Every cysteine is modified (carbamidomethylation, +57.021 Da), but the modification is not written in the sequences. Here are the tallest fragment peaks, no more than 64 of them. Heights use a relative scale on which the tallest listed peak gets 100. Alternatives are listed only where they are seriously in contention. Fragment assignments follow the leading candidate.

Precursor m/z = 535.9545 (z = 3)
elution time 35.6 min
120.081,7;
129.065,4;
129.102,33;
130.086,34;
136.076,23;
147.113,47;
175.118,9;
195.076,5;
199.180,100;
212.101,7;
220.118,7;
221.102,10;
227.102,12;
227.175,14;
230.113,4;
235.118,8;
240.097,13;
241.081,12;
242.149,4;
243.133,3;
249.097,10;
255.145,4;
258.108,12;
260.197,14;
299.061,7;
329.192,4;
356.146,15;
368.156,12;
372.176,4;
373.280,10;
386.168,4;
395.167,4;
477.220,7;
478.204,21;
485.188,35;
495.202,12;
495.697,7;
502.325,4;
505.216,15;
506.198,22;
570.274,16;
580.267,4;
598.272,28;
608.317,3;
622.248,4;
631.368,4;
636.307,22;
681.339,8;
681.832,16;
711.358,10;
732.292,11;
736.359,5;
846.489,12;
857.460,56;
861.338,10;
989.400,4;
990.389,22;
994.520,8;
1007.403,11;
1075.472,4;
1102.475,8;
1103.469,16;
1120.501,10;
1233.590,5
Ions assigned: 147.11 is y1, 260.20 is y2, 373.28 is y3, 502.33 is y4, 631.37 is y5, 857.46 is y7, 994.52 is y8, 227.18 is b2, 129.10 is y1-18, 130.09 is y1-17, 681.34 is y11-18^2, 681.83 is y11-17^2, 199.18 is a2, 356.15 is PEE internal, 368.16 is QEQ-18 internal, 372.18 is EEL internal, 386.17 is QEQ internal, 395.17 is EQH internal, 485.19 is PEEE internal, 598.27 is PEEEL internal, 711.36 is PEEELI internal
Putative IDs: {"LIQEQHPEEELIK": "99%"}
Calculated monoisotopic mass: 1604.8410 Da
Backbone bonds with an ion: 8 of 12
Precursor neutral mass: 1604.842 Da
Residues whose order the peaks leave open: Q3-Q5, P7-E8

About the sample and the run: Sample origin: Homo sapiens. The sample: material: skin, inner arm (sun-protected); extract: cellular fraction (NaCl/CHAPS). The peptides result from digestion with trypsin. The data come from LTQ Orbitrap Velos.